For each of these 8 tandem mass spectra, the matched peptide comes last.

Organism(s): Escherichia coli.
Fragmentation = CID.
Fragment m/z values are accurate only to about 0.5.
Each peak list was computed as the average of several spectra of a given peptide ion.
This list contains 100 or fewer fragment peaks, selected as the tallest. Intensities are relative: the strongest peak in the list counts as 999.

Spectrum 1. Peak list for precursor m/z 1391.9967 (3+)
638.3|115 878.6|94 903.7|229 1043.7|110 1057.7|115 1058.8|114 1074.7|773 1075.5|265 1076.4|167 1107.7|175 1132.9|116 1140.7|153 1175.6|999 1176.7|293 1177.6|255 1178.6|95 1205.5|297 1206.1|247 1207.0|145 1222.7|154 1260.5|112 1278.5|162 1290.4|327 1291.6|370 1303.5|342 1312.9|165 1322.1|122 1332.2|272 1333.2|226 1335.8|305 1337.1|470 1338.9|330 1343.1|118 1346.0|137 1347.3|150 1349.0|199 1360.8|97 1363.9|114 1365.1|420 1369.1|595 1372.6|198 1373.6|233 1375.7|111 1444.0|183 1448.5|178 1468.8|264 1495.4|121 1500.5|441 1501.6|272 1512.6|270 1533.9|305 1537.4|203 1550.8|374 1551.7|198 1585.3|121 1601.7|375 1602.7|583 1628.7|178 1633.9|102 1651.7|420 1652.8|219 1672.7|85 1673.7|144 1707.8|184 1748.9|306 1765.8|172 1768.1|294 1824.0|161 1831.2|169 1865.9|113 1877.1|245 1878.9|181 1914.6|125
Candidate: VASGEAGGITQHIGAYHVETENGMITFLDTPGHAAFTSMR
Chance of being right: 90%
Peak assignments: 1074.7 (y10) | 1175.6 (y11 +T) | 1550.8 (y14 +FLD) | 1651.7 (y15 +T) | 1533.9 (y28 2+) | 1602.7 (y29 2+ +H) | 1865.9 (y35 2+) | 1278.5 (b14) | 1512.6 (b16 +AY) | 1748.9 (b18 +HV) | 1205.5 (b24 2+) | 1312.9 (b26 2+ +IT) | 1500.5 (b29 2+ +FLD) | 1633.9 (y15-H2O) | 1878.9 (y17-NH3) | 1290.4 (y12 or b38 3+) | 1075.5 (y10 isotope) | 1176.7 (y11 isotope) | 1551.7 (y14 isotope) | 1652.8 (y15 isotope)

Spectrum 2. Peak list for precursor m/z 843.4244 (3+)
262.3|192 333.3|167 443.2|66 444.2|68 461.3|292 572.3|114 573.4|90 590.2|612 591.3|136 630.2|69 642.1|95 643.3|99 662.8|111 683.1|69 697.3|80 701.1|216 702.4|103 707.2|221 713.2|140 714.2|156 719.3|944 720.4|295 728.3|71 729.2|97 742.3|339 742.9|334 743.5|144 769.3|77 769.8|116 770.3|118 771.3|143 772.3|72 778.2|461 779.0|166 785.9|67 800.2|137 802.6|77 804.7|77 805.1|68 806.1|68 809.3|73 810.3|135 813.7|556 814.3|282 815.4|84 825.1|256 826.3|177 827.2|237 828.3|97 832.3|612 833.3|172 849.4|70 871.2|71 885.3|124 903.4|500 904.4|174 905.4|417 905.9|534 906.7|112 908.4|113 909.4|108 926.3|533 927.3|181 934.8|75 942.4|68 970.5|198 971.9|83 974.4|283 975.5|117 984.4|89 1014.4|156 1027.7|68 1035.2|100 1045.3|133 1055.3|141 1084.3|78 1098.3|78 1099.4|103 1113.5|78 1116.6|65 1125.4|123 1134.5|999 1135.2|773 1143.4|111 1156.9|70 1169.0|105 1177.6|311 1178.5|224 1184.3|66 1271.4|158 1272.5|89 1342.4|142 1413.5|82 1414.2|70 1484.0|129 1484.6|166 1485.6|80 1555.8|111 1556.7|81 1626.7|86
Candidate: VTQQNAALVEESAAAAAALEEQASR
Chance of being right: 99%
Peak assignments: 461.3 (y4) | 590.2 (y5 +E) | 719.3 (y6 +E) | 832.3 (y7 +L) | 903.4 (y8 +A) | 974.4 (y9 +A) | 1116.6 (y11 +AA) | 802.6 (y16 2+) | 713.2 (b7) | 742.3 (b15 2+) | 778.2 (b16 2+ +A) | 813.7 (b17 2+ +A) | 849.4 (b18 2+ +A) | 905.9 (b19 2+ +L) | 1134.5 (b23 2+) | 1177.6 (b24 2+ +S) | 443.2 (y4-H2O) | 444.2 (y4-NH3) | 809.3 (b8-NH3) | 908.4 (y18 2+ or b9-NH3) | 591.3 (y5 isotope) | 720.4 (y6 isotope) | 833.3 (y7 isotope) | 904.4 (y8 isotope) | 975.5 (y9 isotope)

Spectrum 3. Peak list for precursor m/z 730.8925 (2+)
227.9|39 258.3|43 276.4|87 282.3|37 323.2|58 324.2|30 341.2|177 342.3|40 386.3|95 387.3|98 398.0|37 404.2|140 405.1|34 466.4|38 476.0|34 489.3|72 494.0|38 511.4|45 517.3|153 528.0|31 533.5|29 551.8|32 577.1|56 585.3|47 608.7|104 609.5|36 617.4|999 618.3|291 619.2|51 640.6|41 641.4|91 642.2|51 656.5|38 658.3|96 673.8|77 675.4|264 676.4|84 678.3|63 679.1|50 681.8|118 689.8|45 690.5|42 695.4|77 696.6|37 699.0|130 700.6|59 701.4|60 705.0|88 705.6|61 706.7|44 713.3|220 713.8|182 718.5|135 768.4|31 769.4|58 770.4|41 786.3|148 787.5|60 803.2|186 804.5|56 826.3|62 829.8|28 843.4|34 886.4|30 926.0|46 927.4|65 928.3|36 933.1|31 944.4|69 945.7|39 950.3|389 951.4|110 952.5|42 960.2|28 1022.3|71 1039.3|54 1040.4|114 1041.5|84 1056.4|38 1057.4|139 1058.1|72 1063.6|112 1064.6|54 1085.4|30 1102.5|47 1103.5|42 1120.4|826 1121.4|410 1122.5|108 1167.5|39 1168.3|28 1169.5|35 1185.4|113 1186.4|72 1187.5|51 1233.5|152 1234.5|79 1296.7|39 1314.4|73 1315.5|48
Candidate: NLLGLM(+15.99)QGTLQEK
Chance of being right: 99%
Peak assignments: 404.2 (y3 +QEK) | 517.3 (y4 +L) | 675.4 (y6 +GT) | 803.2 (y7 +Q) | 950.3 (y8 +M(+15.99)) | 1063.6 (y9 +L) | 1120.4 (y10 +G) | 1233.5 (y11 +L) | 617.4 (y11 2+) | 227.9 (b2 +NL) | 341.2 (b3 +L) | 398.0 (b4 +G) | 511.4 (b5 +L) | 658.3 (b6 +M(+15.99)) | 786.3 (b7 +Q) | 843.4 (b8 +G) | 944.4 (b9 +T) | 1057.4 (b10 +L) | 1185.4 (b11 +Q) | 1102.5 (y10-H2O) | 323.2 (b3-H2O) | 768.4 (b7-H2O) | 826.3 (b8-NH3) | 927.4 (b9-NH3) | 1040.4 (b10-NH3) | 1167.5 (b11-H2O) | 1296.7 (b12-H2O) | 405.1 (y3 isotope) | 676.4 (y6 isotope) | 928.3 (b9-NH3 isotope) | 951.4 (y8 isotope) | 1041.5 (b10-NH3 isotope) | 1064.6 (y9 isotope) | 1121.4 (y10 isotope) | 1168.3 (b11-H2O isotope) | 1186.4 (b11 isotope) | 1234.5 (y11 isotope)

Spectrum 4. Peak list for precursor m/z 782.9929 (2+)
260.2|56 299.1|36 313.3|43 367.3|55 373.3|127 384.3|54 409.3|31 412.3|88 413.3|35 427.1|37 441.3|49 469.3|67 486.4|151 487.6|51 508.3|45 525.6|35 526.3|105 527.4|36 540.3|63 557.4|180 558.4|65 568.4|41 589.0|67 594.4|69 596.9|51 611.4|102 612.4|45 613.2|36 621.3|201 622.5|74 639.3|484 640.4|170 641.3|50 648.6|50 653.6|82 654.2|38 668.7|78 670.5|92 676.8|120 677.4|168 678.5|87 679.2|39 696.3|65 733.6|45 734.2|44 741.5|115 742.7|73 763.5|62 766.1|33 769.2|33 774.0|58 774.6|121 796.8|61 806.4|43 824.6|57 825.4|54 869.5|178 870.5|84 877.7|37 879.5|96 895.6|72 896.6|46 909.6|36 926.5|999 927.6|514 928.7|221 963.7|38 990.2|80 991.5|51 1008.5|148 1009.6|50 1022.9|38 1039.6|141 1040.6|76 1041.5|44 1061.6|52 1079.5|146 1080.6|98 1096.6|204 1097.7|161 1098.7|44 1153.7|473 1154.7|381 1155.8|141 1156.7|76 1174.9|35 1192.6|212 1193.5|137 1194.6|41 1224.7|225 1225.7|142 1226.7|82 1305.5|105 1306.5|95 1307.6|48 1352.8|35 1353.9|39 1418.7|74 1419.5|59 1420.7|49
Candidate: VLGAAGGIGQALALLLK
Chance of being right: 99%
Peak assignments: 260.2 (y2 +LK) | 373.3 (y3 +L) | 486.4 (y4 +L) | 557.4 (y5 +A) | 670.5 (y6 +L) | 741.5 (y7 +A) | 869.5 (y8 +Q) | 926.5 (y9 +G) | 1039.6 (y10 +I) | 1096.6 (y11 +G) | 1153.7 (y12 +G) | 1224.7 (y13 +A) | 1352.8 (y15 +GA) | 676.8 (y15 2+) | 412.3 (b5) | 526.3 (b7 +GG) | 639.3 (b8 +I) | 696.3 (b9 +G) | 1008.5 (b12 +QAL) | 1079.5 (b13 +A) | 1192.6 (b14 +L) | 1418.7 (b16 +LL) | 540.3 (y5-NH3) | 909.6 (y9-NH3) | 508.3 (b7-H2O) | 621.3 (b8-H2O) | 806.4 (b10-H2O) | 991.5 (b12-NH3) | 1061.6 (b13-H2O) | 441.3 (a6) | 527.4 (b7 isotope) | 558.4 (y5 isotope) | 640.4 (b8 isotope) | 870.5 (y8 isotope) | 927.6 (y9 isotope) | 1009.6 (b12 isotope) | 1040.6 (y10 isotope) | 1080.6 (b13 isotope) | 1097.7 (y11 isotope) | 1154.7 (y12 isotope) | 1193.5 (b14 isotope) | 1225.7 (y13 isotope) | 1419.5 (b16 isotope)

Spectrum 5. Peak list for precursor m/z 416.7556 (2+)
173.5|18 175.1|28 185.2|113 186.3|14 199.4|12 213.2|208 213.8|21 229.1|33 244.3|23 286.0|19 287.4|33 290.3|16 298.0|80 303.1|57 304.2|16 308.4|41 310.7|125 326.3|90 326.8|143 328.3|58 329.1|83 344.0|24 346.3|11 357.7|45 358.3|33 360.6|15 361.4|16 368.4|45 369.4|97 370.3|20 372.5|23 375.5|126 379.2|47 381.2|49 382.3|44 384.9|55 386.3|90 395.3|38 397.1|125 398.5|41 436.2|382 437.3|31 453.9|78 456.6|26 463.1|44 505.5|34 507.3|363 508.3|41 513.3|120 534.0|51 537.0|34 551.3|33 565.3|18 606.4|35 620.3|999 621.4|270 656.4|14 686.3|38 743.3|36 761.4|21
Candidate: VIIAGFGR
Chance of being right: 99%
Peak assignments: 175.1 (y1 +R) | 436.2 (y4 +GFG) | 507.3 (y5 +A) | 620.3 (y6 +I) | 310.7 (y6 2+) | 213.2 (b2 +VI) | 326.3 (b3 +I) | 397.1 (b4 +A) | 185.2 (a2) | 298.0 (a3) | 437.3 (y4 isotope) | 508.3 (y5 isotope) | 621.4 (y6 isotope)

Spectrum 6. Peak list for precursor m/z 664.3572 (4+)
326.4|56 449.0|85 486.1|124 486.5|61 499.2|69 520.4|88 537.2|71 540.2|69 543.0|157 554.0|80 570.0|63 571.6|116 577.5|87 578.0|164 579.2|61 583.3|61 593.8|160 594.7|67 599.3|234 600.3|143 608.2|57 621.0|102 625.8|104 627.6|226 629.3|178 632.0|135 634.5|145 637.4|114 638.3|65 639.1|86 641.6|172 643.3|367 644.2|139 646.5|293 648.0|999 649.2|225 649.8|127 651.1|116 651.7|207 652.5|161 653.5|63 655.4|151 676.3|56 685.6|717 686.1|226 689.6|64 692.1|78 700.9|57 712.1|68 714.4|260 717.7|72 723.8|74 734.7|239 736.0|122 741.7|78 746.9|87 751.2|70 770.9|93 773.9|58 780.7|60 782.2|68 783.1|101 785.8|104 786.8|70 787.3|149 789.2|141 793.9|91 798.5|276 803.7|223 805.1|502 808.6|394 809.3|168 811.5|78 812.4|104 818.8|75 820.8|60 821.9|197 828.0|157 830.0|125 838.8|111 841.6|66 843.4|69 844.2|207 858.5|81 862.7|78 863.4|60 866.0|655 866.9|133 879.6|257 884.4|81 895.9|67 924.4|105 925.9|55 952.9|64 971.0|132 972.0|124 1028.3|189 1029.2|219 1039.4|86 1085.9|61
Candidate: SKGNVIDPLDM(+15.99)VDGISLPELLEKR
Chance of being right: 99%
Peak assignments: 787.3 (y6) | 884.4 (y7 +P) | 543.0 (y9 2+ +SL) | 685.6 (y12 2+ +DGI) | 808.6 (y14 2+ +M(+15.99)V) | 866.0 (y15 2+ +D) | 971.0 (y17 2+ +PL) | 648.0 (y17 3+) | 599.3 (b6) | 714.4 (b7 +D) | 811.5 (b8 +P) | 924.4 (b9 +L) | 1039.4 (b10 +D) | 520.4 (b10 2+) | 593.8 (b11 2+ +M(+15.99)) | 643.3 (b12 2+ +V) | 700.9 (b13 2+ +D) | 785.8 (b15 2+ +GI)

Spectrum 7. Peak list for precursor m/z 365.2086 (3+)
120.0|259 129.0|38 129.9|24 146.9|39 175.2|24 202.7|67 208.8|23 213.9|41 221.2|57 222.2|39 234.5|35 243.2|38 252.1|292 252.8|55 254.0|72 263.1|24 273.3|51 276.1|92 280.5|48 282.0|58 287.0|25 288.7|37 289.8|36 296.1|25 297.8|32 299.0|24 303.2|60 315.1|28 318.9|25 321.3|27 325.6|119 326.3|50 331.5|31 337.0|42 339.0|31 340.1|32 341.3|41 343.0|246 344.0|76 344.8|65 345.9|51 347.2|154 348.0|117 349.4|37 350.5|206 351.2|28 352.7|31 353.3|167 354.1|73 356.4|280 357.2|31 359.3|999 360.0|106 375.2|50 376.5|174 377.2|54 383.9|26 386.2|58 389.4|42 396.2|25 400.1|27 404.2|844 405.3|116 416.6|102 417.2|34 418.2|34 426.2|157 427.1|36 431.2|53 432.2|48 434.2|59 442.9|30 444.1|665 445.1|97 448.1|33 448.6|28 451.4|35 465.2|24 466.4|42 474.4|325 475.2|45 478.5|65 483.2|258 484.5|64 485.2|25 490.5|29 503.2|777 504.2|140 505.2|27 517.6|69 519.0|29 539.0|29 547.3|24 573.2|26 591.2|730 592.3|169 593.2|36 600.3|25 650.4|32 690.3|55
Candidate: RGETFVTRK
Chance of being right: 99%
Peak assignments: 303.2 (y2 +RK) | 404.2 (y3 +T) | 503.2 (y4 +V) | 252.1 (y4 2+) | 325.6 (y5 2+ +F) | 376.5 (y6 2+ +T) | 343.0 (b3 +RGE) | 444.1 (b4 +T) | 591.2 (b5 +F) | 690.3 (b6 +V) | 474.4 (b8 2+ +TR) | 315.1 (a3) | 359.3 (precursor-H2O 3+) | 120.0 (immonium F) | 405.3 (y3 isotope) | 445.1 (b4 isotope) | 504.2 (y4 isotope) | 592.3 (b5 isotope)

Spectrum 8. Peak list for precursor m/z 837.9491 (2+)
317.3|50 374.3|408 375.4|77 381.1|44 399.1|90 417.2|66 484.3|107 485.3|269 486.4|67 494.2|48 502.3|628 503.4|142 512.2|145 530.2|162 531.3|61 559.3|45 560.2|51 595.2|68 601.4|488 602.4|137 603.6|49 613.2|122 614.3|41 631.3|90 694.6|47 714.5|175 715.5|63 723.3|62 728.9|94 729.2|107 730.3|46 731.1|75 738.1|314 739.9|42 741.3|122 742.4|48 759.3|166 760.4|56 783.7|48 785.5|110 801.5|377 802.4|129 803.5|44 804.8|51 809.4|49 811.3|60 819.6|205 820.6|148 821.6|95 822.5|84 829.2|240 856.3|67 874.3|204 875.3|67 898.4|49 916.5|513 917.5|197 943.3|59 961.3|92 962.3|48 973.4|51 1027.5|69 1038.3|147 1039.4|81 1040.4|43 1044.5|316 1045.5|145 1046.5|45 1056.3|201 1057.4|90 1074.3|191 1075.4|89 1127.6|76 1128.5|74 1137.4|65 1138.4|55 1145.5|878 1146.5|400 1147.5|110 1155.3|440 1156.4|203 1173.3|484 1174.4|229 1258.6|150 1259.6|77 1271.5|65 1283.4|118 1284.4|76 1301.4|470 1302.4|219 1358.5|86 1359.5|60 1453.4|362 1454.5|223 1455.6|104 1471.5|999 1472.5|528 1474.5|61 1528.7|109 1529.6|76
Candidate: SISEITQDSLVQGLGK
Chance of being right: 99%
Peak assignments: 317.3 (y3 +LGK) | 374.3 (y4 +G) | 502.3 (y5 +Q) | 601.4 (y6 +V) | 714.5 (y7 +L) | 801.5 (y8 +S) | 916.5 (y9 +D) | 1044.5 (y10 +Q) | 1145.5 (y11 +T) | 1258.6 (y12 +I) | 738.1 (y14 2+ +SE) | 417.2 (b4) | 530.2 (b5 +I) | 631.3 (b6 +T) | 759.3 (b7 +Q) | 874.3 (b8 +D) | 961.3 (b9 +S) | 1074.3 (b10 +L) | 1173.3 (b11 +V) | 1301.4 (b12 +Q) | 1358.5 (b13 +G) | 1471.5 (b14 +L) | 1528.7 (b15 +G) | 484.3 (y5-H2O) | 485.3 (y5-NH3) | 898.4 (y9-H2O) | 1027.5 (y10-NH3) | 1127.6 (y11-H2O) | 399.1 (b4-H2O) | 512.2 (b5-H2O) | 613.2 (b6-H2O) | 741.3 (b7-H2O) | 856.3 (b8-H2O) | 943.3 (b9-H2O) | 829.2 (precursor-H2O 2+) | 375.4 (y4 isotope) | 486.4 (y5-NH3 isotope) | 503.4 (y5 isotope) | 531.3 (b5 isotope) | 602.4 (y6 isotope) | 614.3 (b6-H2O isotope) | 715.5 (y7 isotope) | 760.4 (b7 isotope) | 802.4 (y8 isotope) | 875.3 (b8 isotope) | 917.5 (y9 isotope) | 962.3 (b9 isotope) | 1045.5 (y10 isotope) | 1075.4 (b10 isotope) | 1146.5 (y11 isotope) | 1174.4 (b11 isotope) | 1259.6 (y12 isotope) | 1302.4 (b12 isotope) | 1359.5 (b13 isotope) | 1472.5 (b14 isotope) | 1529.6 (b15 isotope)